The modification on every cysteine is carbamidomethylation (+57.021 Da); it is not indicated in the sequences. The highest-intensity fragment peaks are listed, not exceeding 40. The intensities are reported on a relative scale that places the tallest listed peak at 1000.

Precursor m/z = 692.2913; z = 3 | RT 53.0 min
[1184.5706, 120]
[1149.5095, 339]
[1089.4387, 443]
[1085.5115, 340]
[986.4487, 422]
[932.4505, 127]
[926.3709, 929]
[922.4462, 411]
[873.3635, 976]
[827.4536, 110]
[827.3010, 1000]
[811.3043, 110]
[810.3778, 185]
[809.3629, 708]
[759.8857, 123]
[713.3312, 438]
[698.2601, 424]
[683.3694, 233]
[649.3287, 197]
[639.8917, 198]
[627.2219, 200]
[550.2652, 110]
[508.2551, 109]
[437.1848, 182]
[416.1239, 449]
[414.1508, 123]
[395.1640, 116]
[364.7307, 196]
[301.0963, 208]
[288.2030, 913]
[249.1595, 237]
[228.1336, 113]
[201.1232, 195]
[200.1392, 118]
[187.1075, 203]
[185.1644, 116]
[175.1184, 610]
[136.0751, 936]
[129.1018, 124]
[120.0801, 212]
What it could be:
1. M[Dioxidation]HDPNAEVYICYM[Oxidation]DIR 90%
Mods: dioxidation on M1 and oxidation on M13 | Elemental formula: C87H131N23O30S3 | Monoisotopic mass: 2073.8594 Da | Mass error: -3.5 ppm | Intensity explained: 78% | Protein match: H(2)/formate:CoB-CoM heterodisulfide,ferredoxin reductase subunit A (hdrA, Q6LWL2) | Residues: 416-431 | Species: Methanococcus maripaludis | Residues the ladder does not order: M1-H2, P4-N5, M13-D14
Peak identities: 175.12 = y1; 288.20 = y2; 550.27 = y4; 713.33 = y5; 873.36 = y6; 437.18 = y6^2; 986.45 = y7; 1149.51 = y8; 301.10 = b2; 416.12 = b3; 627.22 = b5; 698.26 = b6; 827.30 = b7; 414.15 = b7^2; 926.37 = b8; 1089.44 = b9; 649.33 = y5-CH4SO; 809.36 = y6-CH4SO; 922.45 = y7-CH4SO; 1085.51 = y8-CH4SO; 136.08 = Imm-Y

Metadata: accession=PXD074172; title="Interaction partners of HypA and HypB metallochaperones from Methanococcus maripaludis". The sample was taken from Methanococcus maripaludis. Conditions of this sample: material: Strep-Tactin affinity-purified protein complexes. Digestion protease: trypsin. The instrument in this experiment was Orbitrap Fusion Lumos.